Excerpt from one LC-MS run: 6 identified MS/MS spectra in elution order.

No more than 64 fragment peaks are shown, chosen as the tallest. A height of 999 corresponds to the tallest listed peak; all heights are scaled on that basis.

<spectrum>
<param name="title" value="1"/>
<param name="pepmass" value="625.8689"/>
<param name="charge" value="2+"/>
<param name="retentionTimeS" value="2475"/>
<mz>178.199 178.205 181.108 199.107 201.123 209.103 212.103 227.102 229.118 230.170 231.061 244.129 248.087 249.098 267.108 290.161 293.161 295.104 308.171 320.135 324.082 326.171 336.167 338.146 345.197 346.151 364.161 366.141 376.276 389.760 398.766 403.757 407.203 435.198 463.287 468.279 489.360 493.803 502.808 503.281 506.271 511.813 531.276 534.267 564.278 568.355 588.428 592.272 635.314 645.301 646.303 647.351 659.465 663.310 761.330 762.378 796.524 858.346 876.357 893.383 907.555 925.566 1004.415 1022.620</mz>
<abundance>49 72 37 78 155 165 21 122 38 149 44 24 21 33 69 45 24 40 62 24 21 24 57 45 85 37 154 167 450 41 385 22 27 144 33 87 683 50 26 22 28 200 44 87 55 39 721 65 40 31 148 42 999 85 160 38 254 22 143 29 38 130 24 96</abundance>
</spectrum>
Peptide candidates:
  DLPEHAVLK[TMT6plex] [99%]
Labelled peaks: 376.276 -> y1, 489.360 -> y2, 588.428 -> y3, 659.465 -> y4, 796.524 -> y5, 398.766 -> y5²⁺, 925.566 -> y6, 463.287 -> y6²⁺, 1022.620 -> y7, 511.813 -> y7²⁺, 568.355 -> y8²⁺, 229.118 -> b2, 326.171 -> b3, 592.272 -> b5, 663.310 -> b6, 762.378 -> b7, 907.555 -> y6-H2O, 502.808 -> y7-H2O²⁺, 645.301 -> b6-H2O, 201.123 -> a2, 564.278 -> a5, 635.314 -> a6, 181.108 -> internal HA-CO, 199.107 -> internal PE-CO, 209.103 -> internal HA, 227.102 -> internal PE, 249.098 -> internal EH-H2O, 267.108 -> internal EH, 308.171 -> internal HAV, 320.135 -> internal EHA-H2O, 338.146 -> internal EHA, 346.151 -> internal PEH-H2O, 364.161 -> internal PEH, 435.198 -> internal PEHA, 534.267 -> internal PEHAV, 647.351 -> internal PEHAVL, 230.170 -> tag ion

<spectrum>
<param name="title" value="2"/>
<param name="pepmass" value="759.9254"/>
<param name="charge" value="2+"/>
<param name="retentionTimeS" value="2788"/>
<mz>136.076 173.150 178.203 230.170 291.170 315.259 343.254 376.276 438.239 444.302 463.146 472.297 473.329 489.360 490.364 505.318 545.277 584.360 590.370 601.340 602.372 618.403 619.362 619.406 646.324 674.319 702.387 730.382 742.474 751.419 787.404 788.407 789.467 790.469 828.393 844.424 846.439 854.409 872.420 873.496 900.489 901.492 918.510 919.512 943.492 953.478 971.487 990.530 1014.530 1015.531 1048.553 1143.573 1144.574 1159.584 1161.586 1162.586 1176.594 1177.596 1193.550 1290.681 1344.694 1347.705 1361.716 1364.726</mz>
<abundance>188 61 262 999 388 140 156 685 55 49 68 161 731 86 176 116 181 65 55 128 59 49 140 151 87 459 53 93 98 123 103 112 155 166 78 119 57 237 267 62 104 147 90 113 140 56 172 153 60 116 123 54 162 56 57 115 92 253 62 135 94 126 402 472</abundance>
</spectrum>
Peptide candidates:
  [TMT6plex]-IEEEGLNEK[TMT6plex] [99%]
Labelled peaks: 376.276 -> y1, 505.318 -> y2, 619.362 -> y3, 789.467 -> y5, 918.510 -> y6, 1176.594 -> y8, 343.254 -> b1, 472.297 -> b2, 601.340 -> b3, 730.382 -> b4, 787.404 -> b5, 900.489 -> b6, 1014.530 -> b7, 1143.573 -> b8, 901.492 -> y6-NH3, 315.259 -> a1, 444.302 -> a2, 702.387 -> a4, 230.170 -> tag ion

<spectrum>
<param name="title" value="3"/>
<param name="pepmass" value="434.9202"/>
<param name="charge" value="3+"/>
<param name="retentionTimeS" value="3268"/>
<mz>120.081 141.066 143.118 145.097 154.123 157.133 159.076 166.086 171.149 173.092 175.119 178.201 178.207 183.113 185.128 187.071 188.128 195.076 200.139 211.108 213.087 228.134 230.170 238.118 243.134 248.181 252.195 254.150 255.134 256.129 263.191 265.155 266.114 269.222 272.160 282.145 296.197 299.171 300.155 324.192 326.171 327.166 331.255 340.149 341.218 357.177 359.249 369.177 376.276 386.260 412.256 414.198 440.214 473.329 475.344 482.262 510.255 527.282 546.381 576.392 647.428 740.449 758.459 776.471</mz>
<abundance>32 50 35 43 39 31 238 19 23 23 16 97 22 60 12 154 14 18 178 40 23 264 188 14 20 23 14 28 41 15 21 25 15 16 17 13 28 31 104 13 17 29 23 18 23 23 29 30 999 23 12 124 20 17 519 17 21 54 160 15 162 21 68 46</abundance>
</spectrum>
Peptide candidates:
  DALNIETAVK[TMT6plex] [99%]
Labelled peaks: 376.276 -> y1, 475.344 -> y2, 546.381 -> y3, 647.428 -> y4, 776.471 -> y5, 187.071 -> b2, 300.155 -> b3, 414.198 -> b4, 527.282 -> b5, 359.249 -> y1-NH3, 758.459 -> y5-H2O, 282.145 -> b3-H2O, 510.255 -> b5-NH3, 159.076 -> a2, 272.160 -> a3, 145.097 -> internal TA-CO, 157.133 -> internal AL-CO, 173.092 -> internal TA, 185.128 -> internal AL, 200.139 -> internal LN-CO, 228.134 -> internal LN, 243.134 -> internal IE, 299.171 -> internal ALN, 341.218 -> internal LNI, 357.177 -> internal NIE, 412.256 -> internal ALNI, 230.170 -> tag ion

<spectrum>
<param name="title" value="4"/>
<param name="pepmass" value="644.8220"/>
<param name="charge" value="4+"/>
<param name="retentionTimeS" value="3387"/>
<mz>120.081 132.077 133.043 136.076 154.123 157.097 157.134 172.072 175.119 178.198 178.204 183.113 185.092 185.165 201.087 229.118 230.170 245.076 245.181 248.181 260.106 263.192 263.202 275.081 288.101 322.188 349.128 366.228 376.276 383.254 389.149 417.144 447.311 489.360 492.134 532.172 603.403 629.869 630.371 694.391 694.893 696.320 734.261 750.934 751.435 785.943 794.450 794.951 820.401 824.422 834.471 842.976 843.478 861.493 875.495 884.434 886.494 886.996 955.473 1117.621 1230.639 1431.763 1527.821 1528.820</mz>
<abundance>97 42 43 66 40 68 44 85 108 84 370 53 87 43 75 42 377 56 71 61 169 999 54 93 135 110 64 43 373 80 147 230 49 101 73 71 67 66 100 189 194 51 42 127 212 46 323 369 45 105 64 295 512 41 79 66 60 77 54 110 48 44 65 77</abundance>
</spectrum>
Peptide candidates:
  NC[Carbamidomethyl]GC[Carbamidomethyl]LEASPSLEQLREENLK[TMT6plex] [99%]
Labelled peaks: 376.276 -> y1, 489.360 -> y2, 245.181 -> y2²⁺, 603.403 -> y3, 861.493 -> y5, 629.869 -> y8²⁺, 694.391 -> y9²⁺, 750.934 -> y10²⁺, 794.450 -> y11²⁺, 842.976 -> y12²⁺, 886.494 -> y13²⁺, 275.081 -> b2, 492.134 -> b4, 734.261 -> b6, 843.478 -> y5-H2O, 785.943 -> y11-NH3²⁺, 133.043 -> imm C(cam), 230.170 -> tag ion, 630.371 -> y8²⁺ 13C, 694.893 -> y9²⁺ 13C, 751.435 -> y10²⁺ 13C, 794.951 -> y11²⁺ 13C, 886.996 -> y13²⁺ 13C

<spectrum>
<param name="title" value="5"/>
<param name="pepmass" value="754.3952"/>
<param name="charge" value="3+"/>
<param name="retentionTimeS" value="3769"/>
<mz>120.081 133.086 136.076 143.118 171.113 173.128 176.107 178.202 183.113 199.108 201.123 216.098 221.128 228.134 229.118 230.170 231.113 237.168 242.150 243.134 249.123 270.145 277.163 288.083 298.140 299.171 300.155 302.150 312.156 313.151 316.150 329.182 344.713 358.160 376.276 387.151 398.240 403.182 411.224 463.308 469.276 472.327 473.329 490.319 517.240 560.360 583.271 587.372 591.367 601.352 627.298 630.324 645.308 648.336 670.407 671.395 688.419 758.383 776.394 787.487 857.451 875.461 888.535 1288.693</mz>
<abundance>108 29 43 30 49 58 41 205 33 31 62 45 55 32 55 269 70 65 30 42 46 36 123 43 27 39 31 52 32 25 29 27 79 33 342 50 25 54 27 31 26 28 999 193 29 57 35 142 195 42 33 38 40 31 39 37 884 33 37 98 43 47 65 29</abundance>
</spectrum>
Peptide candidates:
  SSLDLEVGEIASDGSIPTNK[TMT6plex] [90%]
Labelled peaks: 376.276 -> y1, 490.319 -> y2, 591.367 -> y3, 688.419 -> y4, 344.713 -> y4²⁺, 888.535 -> y6, 403.182 -> b4, 645.308 -> b6, 670.407 -> y4-H2O, 671.395 -> y4-NH3, 270.145 -> b3-H2O, 627.298 -> b6-H2O, 298.140 -> internal SLD-H2O, 300.155 -> internal GEI, 313.151 -> internal PTN, 316.150 -> internal SLD, 358.160 -> internal DLE, 230.170 -> tag ion

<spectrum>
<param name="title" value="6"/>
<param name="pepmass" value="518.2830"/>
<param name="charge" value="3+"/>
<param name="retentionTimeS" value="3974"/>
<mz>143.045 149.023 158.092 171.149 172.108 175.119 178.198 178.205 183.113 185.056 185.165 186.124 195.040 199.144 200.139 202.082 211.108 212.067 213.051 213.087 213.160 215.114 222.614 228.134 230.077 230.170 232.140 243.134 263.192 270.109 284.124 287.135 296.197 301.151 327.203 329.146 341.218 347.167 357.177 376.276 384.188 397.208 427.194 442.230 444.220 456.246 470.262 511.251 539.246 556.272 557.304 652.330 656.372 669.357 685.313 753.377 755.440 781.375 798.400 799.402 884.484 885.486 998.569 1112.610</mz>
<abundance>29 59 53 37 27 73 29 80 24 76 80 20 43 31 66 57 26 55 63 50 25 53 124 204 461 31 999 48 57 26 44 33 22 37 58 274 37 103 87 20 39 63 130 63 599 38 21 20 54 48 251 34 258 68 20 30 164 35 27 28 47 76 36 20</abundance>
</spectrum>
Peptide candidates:
  DNVINLEVVLPDGR [99%]
Labelled peaks: 175.119 -> y1, 232.140 -> y2, 347.167 -> y3, 444.220 -> y4, 222.614 -> y4²⁺, 557.304 -> y5, 656.372 -> y6, 755.440 -> y7, 884.484 -> y8, 230.077 -> b2, 329.146 -> b3, 442.230 -> b4, 556.272 -> b5, 669.357 -> b6, 798.400 -> b7, 158.092 -> y1-NH3, 215.114 -> y2-NH3, 427.194 -> y4-NH3, 212.067 -> b2-H2O, 213.051 -> b2-NH3, 539.246 -> b5-NH3, 652.330 -> b6-NH3, 781.375 -> b7-NH3, 202.082 -> a2, 301.151 -> a3, 171.149 -> internal VV-CO, 185.165 -> internal VI-CO, 199.144 -> internal VV, 200.139 -> internal IN-CO, 213.087 -> internal PD, 213.160 -> internal VI, 228.134 -> internal IN, 243.134 -> internal LE, 270.109 -> internal PDG, 327.203 -> internal NVI, 341.218 -> internal INL, 357.177 -> internal NLE, 456.246 -> internal NLEV, 470.262 -> internal INLE, 799.402 -> b7 13C

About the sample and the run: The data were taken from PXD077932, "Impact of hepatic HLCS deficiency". organism=Mus musculus. The sample: run type: fraction series; material: liver; genotype: Hlcs floxed; time: 24 h fasted; tmt mix: eGFP-injected control and iCre-injected Hlcs liver knockout; fraction: 23. Digestion enzyme: trypsin. Spectra were recorded on Orbitrap Fusion Lumos using HCD fragmentation.